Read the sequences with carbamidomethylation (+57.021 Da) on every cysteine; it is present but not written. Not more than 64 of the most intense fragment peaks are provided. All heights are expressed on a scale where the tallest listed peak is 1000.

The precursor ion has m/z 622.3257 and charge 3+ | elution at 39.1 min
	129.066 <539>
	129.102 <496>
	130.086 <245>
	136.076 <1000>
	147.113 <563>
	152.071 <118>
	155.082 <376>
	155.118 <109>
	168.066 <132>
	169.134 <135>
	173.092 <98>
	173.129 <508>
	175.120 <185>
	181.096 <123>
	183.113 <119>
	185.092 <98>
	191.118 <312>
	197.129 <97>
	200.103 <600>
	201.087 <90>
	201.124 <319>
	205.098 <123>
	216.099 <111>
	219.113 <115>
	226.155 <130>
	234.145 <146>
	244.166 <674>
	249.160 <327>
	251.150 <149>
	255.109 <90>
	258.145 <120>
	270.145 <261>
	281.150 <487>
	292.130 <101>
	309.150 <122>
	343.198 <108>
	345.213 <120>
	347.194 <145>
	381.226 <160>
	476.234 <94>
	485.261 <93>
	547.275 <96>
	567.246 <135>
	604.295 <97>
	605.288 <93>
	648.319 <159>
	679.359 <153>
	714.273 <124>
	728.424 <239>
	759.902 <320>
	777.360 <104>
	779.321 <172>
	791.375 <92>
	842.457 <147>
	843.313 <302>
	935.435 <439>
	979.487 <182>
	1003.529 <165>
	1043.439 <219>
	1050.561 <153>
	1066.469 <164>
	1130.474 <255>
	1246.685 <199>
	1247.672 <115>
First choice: GAAFGSQPVAHNPHLHPK (prob. 99%)
Molecular formula: C84H125N27O22
Mass error: +3.2 ppm
Intensity explained: 36%
Cleavages seen: 10 of 17
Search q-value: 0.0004
Observed mass: 1863.955 Da
Residues the ladder does not order: G1-A2, G5-Q7, P8-V9, A10-H11, P13-L15
Annotated peaks:
b2 129.066
y1-H2O 129.102
y1-NH3 130.086
y1 147.113
y3²⁺ 191.118
b3 200.103
y2-H2O 226.155
y2 244.166
internal-FGS 292.130
y3 381.226
internal-PHLH 485.261
y12-NH3²⁺ 679.359
y6 728.424
y14²⁺ 759.902
y7 842.457
y9 1050.561
y11 1246.685

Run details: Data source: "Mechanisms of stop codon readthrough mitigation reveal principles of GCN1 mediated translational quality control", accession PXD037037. Species listed for the study: Caenorhabditis elegans and Homo sapiens. Digestion protease: trypsin. Measured on Q Exactive HF (HCD).